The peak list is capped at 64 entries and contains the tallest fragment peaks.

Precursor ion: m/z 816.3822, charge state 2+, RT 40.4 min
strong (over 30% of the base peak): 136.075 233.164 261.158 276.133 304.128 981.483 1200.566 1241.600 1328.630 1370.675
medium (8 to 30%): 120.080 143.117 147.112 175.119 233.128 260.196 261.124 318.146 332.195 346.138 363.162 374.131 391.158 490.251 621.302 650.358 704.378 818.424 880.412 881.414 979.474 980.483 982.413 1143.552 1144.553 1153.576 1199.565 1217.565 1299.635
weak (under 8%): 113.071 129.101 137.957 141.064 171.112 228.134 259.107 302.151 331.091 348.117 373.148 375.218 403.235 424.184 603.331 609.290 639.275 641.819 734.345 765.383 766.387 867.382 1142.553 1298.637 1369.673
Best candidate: [+26.0157]-NYSPYYNTIDDLK
Assignment confidence: 80%
Could also be: none found
Neutral mass: 1630.750 Da
Peak labels:
| m/z | ion |
|---|---|
| 113.071 | a1 |
| 129.101 | y1-H2O |
| 136.075 | immonium Y |
| 141.064 | b1 |
| 147.112 | y1 |
| 233.128 | internal-PY-CO |
| 260.196 | y2 |
| 261.124 | internal-PY |
| 276.133 | a2 |
| 304.128 | b2 |
| 363.162 | a3 |
| 373.148 | b3-H2O |
| 374.131 | b3-NH3 |
| 375.218 | y3 |
| 391.158 | b3 |
| 424.184 | internal-PYY |
| 490.251 | y4 |
| 603.331 | y5 |
| 621.302 | y10++ |
| 639.275 | internal-PYYNT |
| 704.378 | y6 |
| 818.424 | y7 |
| 981.483 | y8 |
| 1144.553 | y9 |
| 1241.600 | y10 |
| 1328.630 | y11 |

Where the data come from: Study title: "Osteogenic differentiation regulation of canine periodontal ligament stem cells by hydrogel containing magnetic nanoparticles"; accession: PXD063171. This one is from Canis lupus lupus. Recorded for this sample: material: periodontal ligament stem cells. The peptides result from digestion with trypsin. Instrument for these spectra: Q Exactive.